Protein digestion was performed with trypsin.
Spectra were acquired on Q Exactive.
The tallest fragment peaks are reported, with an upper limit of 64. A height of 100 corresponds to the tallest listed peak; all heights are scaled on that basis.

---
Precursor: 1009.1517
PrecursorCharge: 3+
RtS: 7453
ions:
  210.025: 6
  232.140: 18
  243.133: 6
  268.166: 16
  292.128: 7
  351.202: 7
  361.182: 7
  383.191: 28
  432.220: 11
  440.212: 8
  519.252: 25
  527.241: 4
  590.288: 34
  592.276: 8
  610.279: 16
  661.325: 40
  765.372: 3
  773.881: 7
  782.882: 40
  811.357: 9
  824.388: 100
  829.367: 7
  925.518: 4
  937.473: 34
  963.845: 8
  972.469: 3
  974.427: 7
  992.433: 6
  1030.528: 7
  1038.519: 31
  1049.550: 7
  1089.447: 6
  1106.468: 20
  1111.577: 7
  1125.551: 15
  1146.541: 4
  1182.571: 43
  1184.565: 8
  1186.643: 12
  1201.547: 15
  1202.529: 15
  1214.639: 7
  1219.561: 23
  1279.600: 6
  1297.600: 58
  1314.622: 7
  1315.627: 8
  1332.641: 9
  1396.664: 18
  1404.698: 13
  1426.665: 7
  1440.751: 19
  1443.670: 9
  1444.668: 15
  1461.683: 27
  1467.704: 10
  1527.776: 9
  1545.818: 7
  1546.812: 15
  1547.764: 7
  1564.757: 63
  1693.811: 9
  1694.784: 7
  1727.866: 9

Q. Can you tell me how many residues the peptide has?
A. 30 residues.

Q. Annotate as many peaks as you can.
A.
mz,ion
232.14,y2
243.13,int LE
268.17,int PAV
361.18,y3
383.19,int PAVD
432.22,y4
440.21,int PAVDG
519.25,y5
527.24,int PAVDGS
590.29,y6
661.33,y7
773.88,y16-18^2+
782.88,y16^2+
811.36,b9-18
824.39,y8
829.37,b9
937.47,y9
974.43,b10-18
992.43,b10
1038.52,y10
1089.45,b11-17
1106.47,b11
1125.55,y11
1182.57,y12
1201.55,b12-18
1202.53,b12-17
1219.56,b12
1279.60,y13-18
1297.60,y13
1314.62,b13-18
1315.63,b13-18 M+1
1332.64,b13
1396.66,y14
1443.67,b14-18
1444.67,b14-17
1461.68,b14
1467.70,y15
1564.76,y16
1693.81,y17

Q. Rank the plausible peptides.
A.
- SVGDGQGDLYNLLEPAVDGSTIYAASAEGR (confidence 99%)

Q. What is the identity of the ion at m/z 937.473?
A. m/z 937.473 corresponds to y9, i.e. the last 9 residues (IYAASAEGR), charge 1+.

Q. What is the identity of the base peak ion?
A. m/z: 824.388 | Ion: y8 | Description: the last 8 residues (YAASAEGR), charge 1+